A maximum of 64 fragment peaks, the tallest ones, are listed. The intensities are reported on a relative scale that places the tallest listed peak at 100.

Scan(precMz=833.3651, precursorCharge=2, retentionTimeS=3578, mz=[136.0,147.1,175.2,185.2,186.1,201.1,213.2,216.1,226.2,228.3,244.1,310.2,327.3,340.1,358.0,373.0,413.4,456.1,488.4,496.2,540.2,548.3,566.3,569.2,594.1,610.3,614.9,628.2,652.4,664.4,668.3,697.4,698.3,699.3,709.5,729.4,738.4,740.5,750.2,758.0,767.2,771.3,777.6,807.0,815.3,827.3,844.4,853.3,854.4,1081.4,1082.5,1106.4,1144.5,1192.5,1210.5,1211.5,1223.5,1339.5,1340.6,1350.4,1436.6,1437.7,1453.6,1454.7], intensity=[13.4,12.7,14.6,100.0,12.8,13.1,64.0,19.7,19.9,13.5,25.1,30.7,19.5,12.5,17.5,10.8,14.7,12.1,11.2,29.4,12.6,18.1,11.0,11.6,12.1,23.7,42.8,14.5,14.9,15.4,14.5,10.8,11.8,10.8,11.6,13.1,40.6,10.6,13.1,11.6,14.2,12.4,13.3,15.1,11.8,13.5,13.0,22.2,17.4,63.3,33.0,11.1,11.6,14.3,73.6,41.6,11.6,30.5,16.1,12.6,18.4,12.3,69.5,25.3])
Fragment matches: imm Y = 136.0, y1 = 147.1, a2 = 185.2, b2 = 213.2, y2 = 310.2, b3 = 327.3, b4 = 456.1, y3 = 496.2, y4 = 610.3, y5 = 738.4, y6 = 853.3, y7 = 1081.4, y7 isotope = 1082.5, y8 = 1210.5, y8 isotope = 1211.5, y9 = 1339.5, y9 isotope = 1340.6, y10 = 1453.6, y10 isotope = 1454.7
Proposed peptide: VLNEEC(nem)DQNWYK - very high, 99%
Bond coverage: 10 of 11; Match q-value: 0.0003

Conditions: Species listed for the study: Homo sapiens and Mus musculus. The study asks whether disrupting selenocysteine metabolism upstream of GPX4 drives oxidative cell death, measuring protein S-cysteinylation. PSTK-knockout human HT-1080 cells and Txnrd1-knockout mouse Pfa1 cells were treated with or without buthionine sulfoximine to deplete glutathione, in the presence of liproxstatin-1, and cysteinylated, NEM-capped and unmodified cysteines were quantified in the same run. Sample details: extract: in-gel tryptic digest. Peptides were produced with trypsin as the protease. The spectra come from Orbitrap Fusion Lumos, and fragmentation was by HCD. Fragment tolerance: 0.5 m/z.